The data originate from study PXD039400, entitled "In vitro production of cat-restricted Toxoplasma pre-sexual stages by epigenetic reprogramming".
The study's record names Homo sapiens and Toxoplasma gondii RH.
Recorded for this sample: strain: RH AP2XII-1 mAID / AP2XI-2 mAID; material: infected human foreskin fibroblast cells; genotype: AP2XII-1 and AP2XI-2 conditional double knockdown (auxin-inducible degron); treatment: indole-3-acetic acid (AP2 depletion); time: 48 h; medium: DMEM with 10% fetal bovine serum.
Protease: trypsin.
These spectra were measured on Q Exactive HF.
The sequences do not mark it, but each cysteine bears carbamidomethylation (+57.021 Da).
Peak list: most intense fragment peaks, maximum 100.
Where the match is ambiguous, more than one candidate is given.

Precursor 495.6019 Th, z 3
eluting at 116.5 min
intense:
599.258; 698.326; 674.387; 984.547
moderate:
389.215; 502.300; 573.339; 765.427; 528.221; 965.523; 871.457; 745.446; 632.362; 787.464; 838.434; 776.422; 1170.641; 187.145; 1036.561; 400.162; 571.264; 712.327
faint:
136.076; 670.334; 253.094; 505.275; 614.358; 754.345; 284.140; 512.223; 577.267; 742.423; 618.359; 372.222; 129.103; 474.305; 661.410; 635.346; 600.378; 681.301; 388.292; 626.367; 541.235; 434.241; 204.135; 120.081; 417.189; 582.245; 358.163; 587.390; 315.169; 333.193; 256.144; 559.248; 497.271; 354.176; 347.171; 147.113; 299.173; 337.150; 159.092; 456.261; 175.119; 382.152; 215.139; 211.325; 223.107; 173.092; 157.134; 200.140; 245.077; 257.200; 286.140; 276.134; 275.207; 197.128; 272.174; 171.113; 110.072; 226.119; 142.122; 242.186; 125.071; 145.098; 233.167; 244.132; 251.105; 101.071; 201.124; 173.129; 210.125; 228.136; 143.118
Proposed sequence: DHFQAVITAIGQGK
Estimated probability: 99%
Mods: none; Error: +3.7 ppm; Share of listed intensity explained: 52%; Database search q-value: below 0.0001; Protein match: Eukaryotic translation initiation factor 3 subunit E (BN1205_020770, B6KDN0); Observed mass: 1483.784 Da; Order not shown by the fragments: D1-H2, G11-Q12
Fragment assignments: Q immonium = 101.071 | H immonium = 110.072 | F immonium = 120.081 | y1-18 = 129.103 | internal AV-28 = 143.118 | internal TA-28 = 145.098 | y1 = 147.113 | internal AV = 171.113 | internal TA = 173.092 | internal IT-28 = 187.145 | internal IT-18 = 197.128 | y2 = 204.135 | internal IT = 215.139 | b2 = 253.094 | internal FQ = 276.134 | internal QAV = 299.173 | y3-17 = 315.169 | internal FQA = 347.171 | b3-18 = 382.152 | y4 = 389.215 | b3 = 400.162 | y5 = 502.300 | b4 = 528.221 | a5 = 571.264 | y6 = 573.339 | b5 = 599.258 | a6 = 670.334 | y7 = 674.387 | b6-17 = 681.301 | b6 = 698.326 | y8 = 787.464